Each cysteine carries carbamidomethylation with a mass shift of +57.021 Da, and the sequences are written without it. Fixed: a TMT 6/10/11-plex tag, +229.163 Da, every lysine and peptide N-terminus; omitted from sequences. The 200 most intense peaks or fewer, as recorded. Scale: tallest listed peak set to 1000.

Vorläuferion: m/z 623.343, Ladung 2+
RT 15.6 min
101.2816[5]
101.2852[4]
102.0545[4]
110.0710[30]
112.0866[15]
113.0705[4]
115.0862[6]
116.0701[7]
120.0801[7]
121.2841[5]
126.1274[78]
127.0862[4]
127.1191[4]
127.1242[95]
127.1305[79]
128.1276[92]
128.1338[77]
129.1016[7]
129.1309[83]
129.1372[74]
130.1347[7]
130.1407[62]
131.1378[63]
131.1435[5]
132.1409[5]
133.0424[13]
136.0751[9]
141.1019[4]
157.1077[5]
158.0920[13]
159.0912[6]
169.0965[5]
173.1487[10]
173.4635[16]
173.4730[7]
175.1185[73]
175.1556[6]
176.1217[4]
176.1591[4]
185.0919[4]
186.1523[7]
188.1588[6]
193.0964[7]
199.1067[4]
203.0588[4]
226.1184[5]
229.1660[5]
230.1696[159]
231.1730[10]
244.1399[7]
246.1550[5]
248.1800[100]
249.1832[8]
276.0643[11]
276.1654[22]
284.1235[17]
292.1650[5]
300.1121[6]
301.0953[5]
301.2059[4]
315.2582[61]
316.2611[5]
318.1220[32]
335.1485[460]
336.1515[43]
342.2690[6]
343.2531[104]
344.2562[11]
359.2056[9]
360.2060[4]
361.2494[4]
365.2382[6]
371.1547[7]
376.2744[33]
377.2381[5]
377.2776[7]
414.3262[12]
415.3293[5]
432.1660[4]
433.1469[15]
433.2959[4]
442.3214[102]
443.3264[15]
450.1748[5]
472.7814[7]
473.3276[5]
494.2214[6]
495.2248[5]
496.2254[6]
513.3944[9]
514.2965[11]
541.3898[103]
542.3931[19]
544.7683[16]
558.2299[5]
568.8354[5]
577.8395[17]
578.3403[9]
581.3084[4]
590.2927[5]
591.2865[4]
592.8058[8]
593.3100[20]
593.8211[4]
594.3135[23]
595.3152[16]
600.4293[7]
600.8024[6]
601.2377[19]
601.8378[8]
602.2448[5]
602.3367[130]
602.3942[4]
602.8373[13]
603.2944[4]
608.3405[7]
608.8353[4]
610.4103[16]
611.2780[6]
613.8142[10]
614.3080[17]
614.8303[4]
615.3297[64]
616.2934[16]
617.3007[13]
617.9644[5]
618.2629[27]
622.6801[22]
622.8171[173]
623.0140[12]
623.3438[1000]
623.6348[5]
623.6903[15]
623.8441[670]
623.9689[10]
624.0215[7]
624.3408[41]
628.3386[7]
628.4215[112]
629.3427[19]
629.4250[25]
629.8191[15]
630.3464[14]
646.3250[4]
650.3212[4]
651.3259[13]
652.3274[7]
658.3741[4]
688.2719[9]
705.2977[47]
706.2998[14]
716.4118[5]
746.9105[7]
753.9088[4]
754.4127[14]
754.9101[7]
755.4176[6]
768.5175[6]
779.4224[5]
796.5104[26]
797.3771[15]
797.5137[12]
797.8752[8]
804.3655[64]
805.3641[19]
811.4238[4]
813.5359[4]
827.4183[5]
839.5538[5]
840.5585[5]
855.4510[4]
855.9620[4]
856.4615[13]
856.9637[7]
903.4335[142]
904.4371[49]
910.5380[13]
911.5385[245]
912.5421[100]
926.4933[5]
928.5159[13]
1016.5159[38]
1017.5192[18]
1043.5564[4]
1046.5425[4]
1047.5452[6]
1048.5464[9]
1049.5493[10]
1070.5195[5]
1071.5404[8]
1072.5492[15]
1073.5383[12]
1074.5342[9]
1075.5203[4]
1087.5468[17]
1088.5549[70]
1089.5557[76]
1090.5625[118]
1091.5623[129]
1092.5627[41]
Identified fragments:
* 112.09 = imm. R-NH3
* 126.13 = tag reporter
* 127.12 = tag reporter
* 127.12 = tag reporter
* 127.13 = tag reporter
* 128.13 = tag reporter
* 128.13 = tag reporter
* 129.13 = tag reporter
* 129.14 = tag reporter
* 130.13 = tag reporter
* 130.14 = tag reporter
* 131.14 = tag reporter
* 131.14 = tag reporter
* 132.14 = tag reporter isotope
* 133.04 = imm. C(cam)
* 141.10 = internal PA-CO
* 157.11 = y(1)-H2O
* 158.09 = y(1)-NH3
* 169.10 = internal PA
* 175.12 = y(1)
* 176.12 = y(1) isotope
* 185.09 = internal SP
* 230.17 = tag ion
* 231.17 = tag ion isotope
* 276.06 = internal DC
* 284.12 = internal PAD
* 315.26 = a(1)
* 316.26 = a(1) isotope
* 318.12 = y(2)-NH3
* 335.15 = y(2)
* 336.15 = y(2) isotope
* 343.25 = b(1)
* 344.26 = b(1) isotope
* 371.15 = internal SPAD
* 414.33 = a(2)
* 415.33 = a(2) isotope
* 432.17 = y(3)-H2O
* 433.15 = y(3)-NH3
* 442.32 = b(2)
* 443.33 = b(2) isotope
* 450.17 = y(3)
* 513.39 = a(3)
* 541.39 = b(3)
* 542.39 = b(3) isotope
* 600.43 = a(4)
* 601.24 = y(5)-NH3
* 602.24 = y(5)-NH3 isotope
* 610.41 = b(4)-H2O
* 614.83 = parent-NH3++
* 618.26 = y(5)
* 623.34 = parent++
* 623.84 = parent++ isotope
* 624.34 = parent++ 2nd isotope
* 628.42 = b(4)
* 629.43 = b(4) isotope
* 688.27 = y(6)-NH3
* 705.30 = y(6)
* 706.30 = y(6) isotope
* 768.52 = a(6)
* 796.51 = b(6)
* 797.51 = b(6) isotope
* 804.37 = y(7)
* 805.36 = y(7) isotope
* 903.43 = y(8)
* 904.44 = y(8) isotope
* 911.54 = b(7)
* 912.54 = b(7) isotope
Top hit: IVVSPADCR (0.99)
Modified residues: only the fixed ones
Source protein: Phosphatidylserine decarboxylase proenzyme 2 (PSD2, G0SDP0)
Protein's organism: Chaetomium thermophilum
Observed mass: 1244.671 Da
Order taken from the database: P5-A6

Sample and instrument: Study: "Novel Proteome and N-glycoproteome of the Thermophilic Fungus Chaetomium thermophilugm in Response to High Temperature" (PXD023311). Organism(s): Thermochaetoides thermophila. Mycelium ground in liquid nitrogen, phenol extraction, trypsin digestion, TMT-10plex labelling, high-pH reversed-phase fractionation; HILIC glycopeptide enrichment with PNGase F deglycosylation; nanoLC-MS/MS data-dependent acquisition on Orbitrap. Sample details: strain: CGMCC 3.17990; material: mycelium; medium: CCM medium; time: 3 days growth; temperature: 30, 50 and 55 °C mixed in one TMT set; fraction: 7. The enzyme used for digestion was trypsin. Precursors were fragmented using HCD; instrument: Q Exactive Plus.